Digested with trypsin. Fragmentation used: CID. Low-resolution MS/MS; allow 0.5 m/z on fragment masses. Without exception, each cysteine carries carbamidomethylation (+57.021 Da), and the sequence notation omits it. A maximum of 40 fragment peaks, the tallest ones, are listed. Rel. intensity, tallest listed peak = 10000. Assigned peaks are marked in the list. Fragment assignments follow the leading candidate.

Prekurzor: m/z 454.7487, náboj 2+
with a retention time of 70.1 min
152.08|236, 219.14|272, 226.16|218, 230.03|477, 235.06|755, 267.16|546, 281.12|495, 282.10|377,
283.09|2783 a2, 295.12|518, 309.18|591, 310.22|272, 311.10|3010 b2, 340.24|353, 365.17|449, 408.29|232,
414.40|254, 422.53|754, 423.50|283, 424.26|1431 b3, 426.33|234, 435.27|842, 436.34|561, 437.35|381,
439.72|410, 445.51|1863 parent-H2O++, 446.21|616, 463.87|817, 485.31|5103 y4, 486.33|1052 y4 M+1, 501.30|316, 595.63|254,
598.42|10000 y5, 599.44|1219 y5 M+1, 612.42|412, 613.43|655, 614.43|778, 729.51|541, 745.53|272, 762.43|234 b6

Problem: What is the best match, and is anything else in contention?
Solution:
- YM(ox)LPQLK (very likely)